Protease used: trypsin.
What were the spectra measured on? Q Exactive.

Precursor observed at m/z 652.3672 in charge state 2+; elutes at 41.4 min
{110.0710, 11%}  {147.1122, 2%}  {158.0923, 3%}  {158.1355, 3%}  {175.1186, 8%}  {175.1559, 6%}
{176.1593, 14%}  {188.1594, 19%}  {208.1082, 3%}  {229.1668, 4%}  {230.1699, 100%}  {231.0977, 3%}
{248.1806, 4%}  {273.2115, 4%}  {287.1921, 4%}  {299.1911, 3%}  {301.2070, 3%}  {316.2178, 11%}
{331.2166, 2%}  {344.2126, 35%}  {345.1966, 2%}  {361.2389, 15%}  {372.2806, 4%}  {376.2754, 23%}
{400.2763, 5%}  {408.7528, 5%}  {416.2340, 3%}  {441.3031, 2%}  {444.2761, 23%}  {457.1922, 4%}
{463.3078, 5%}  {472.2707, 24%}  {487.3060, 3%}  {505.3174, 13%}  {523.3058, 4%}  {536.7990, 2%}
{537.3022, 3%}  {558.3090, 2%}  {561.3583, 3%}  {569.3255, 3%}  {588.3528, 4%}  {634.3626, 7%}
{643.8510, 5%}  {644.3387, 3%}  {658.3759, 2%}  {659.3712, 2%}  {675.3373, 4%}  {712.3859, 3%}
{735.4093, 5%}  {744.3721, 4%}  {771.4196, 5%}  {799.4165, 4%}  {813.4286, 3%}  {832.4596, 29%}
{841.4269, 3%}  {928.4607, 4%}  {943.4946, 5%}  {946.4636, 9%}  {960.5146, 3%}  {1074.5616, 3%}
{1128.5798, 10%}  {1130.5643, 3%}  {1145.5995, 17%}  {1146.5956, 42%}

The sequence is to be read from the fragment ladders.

Precursor (2+) at m/z 652.3672: neutral mass 1302.720 Da.

y ions in order from the C-terminus, measured from water plus a proton (19.018):
y1 376.2754: +357.2576 = K(+229.16)
y2 505.3174: +129.0420 = E
y3 634.3626: +129.0452 = E
y4 735.4093: +101.0467 = T
y5 832.4596: +97.0503 = P
y6 960.5146: +128.0550 = Q
Mass difference, last y ion to MH+: 343.21 = N with the terminal +229.16

b ions read from the N-terminal end; the starting point is a proton (1.007):
b1 344.2126: +343.2053 = N with the terminal +229.16
b2 472.2707: +128.0581 = Q
b3 569.3255: +97.0548 = P
b5 799.4165: +230.0910 = a gap that could be E + T, or M + V
b6 928.4607: +129.0442 = E
Gap from the last b ion to MH+ - H2O: 357.26 = K(+229.16)

It matches [+229.1629]-NQPTEEK[+229.1629], which is 1302.719 Da by calculation.

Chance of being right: 99%
Marked peaks:
230.17  cleaved tag
316.22  a1
344.21  b1
376.28  y1
444.28  a2
457.19  int PTEE
472.27  b2
487.31  y2-H2O
505.32  y2
569.33  b3
634.36  y3
643.85  precursor-NH3 2+
735.41  y4
771.42  a5
799.42  b5
832.46  y5
928.46  b6
943.49  y6-NH3
960.51  y6